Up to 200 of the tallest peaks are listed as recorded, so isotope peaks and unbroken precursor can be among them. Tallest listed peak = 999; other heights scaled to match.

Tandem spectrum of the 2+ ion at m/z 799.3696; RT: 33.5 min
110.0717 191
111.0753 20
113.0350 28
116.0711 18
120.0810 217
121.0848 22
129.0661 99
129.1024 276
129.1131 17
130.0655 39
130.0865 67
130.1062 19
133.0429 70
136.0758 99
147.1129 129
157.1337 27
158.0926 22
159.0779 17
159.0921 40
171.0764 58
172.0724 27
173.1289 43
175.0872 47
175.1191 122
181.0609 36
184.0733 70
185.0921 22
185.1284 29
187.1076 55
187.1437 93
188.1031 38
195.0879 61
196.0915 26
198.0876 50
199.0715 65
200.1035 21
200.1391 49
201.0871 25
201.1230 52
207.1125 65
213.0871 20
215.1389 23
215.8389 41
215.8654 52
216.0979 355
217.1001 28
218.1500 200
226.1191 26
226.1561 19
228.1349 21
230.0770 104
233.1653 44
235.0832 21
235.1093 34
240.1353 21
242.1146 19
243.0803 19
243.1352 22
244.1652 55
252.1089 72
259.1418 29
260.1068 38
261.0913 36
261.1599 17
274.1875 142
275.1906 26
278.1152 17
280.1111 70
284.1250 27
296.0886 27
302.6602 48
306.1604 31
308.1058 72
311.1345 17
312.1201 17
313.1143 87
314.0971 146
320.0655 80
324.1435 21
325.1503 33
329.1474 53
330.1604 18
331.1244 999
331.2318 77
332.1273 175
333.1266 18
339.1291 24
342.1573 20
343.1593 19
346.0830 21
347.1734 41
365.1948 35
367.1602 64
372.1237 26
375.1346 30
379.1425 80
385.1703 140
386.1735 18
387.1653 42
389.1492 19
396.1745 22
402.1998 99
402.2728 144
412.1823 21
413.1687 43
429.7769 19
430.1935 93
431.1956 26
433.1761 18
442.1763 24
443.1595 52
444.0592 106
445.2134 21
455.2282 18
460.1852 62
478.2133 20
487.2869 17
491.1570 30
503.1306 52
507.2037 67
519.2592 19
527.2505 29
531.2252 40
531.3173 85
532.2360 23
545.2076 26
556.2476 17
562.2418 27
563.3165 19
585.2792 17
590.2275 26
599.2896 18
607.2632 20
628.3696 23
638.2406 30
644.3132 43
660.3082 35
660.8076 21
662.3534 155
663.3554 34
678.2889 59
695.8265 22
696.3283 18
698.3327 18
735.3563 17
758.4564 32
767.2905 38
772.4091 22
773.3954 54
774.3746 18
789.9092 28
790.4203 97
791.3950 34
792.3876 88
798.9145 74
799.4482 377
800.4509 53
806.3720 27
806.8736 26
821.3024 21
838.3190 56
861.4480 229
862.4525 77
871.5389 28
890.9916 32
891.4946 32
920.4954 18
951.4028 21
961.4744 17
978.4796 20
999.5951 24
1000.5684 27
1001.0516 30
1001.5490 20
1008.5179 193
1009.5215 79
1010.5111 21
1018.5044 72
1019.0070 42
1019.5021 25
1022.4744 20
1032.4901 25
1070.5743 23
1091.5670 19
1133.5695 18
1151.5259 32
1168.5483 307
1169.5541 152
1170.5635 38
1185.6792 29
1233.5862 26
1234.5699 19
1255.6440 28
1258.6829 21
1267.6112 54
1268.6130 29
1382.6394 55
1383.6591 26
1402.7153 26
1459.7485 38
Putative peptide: TNDVC[Carbamidomethyl]FAQMEAIAK [near certain]
Mods: carbamidomethylation on C5
Elemental formula: C67H108N18O23S2
Calculated monoisotopic mass: 1596.7276 Da
Matched intensity: 52%
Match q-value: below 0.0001
Protein's organism: Echinococcus multilocularis
Marked peaks:
m/z 120.0810: F immonium
m/z 121.0848: F immonium M+1
m/z 129.1024: y1-H2O
m/z 130.0865: y1-NH3
m/z 133.0429: C(cam) immonium
m/z 147.1129: y1
m/z 157.1337: int(AI-CO)
m/z 185.1284: int(AI)
m/z 188.1031: a2
m/z 198.0876: b2-H2O
m/z 199.0715: b2-NH3
m/z 200.1035: int(AQ)
m/z 200.1391: y2-H2O
m/z 201.0871: int(EA)
m/z 201.1230: y2-NH3
m/z 216.0979: b2
m/z 217.1001: b2 M+1
m/z 218.1500: y2
m/z 230.0770: int(ND)
m/z 243.0803: int(ME-H2O)
m/z 260.1068: int(VC[Carbamidomethyl])
m/z 261.0913: int(ME)
m/z 280.1111: int(C[Carbamidomethyl]F-CO)
m/z 308.1058: int(C[Carbamidomethyl]F)
m/z 313.1143: b3-H2O
m/z 314.0971: b3-NH3
m/z 329.1474: int(NDV)
m/z 331.1244: b3
m/z 331.2318: y3
m/z 332.1273: int(MEA)
m/z 347.1734: int(FAQ)
m/z 375.1346: int(DVC[Carbamidomethyl])
m/z 379.1425: int(C[Carbamidomethyl]FA)
m/z 389.1492: int(QME)
m/z 402.1998: a4
m/z 402.2728: y4
m/z 412.1823: b4-H2O
m/z 413.1687: b4-NH3
m/z 430.1935: b4
m/z 431.1956: b4 M+1
m/z 445.2134: int(MEAI)
m/z 460.1852: int(AQME)
m/z 478.2133: int(VC[Carbamidomethyl]FA)
m/z 507.2037: int(C[Carbamidomethyl]FAQ)
m/z 531.3173: y5
m/z 590.2275: b5
m/z 662.3534: y6
m/z 663.3554: y6 M+1
m/z 772.4091: y7-H2O
m/z 861.4480: y8
m/z 862.4525: y8 M+1
m/z 1008.5179: y9
m/z 1009.5215: y9 M+1
m/z 1151.5259: y10-NH3
m/z 1168.5483: y10
m/z 1169.5541: y10 M+1
m/z 1170.5635: y10 M+2
m/z 1267.6112: y11
m/z 1268.6130: y11 M+1
m/z 1382.6394: y12

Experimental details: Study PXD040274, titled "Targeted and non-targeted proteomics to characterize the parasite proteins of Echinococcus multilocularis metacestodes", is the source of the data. Organism(s): Echinococcus multilocularis. Experimental condition: material: metacestode vesicle tissue; method: nanoLC C18, Q Exactive, data-dependent label-free. Protease: trypsin. The peptide ions were fragmented by HCD.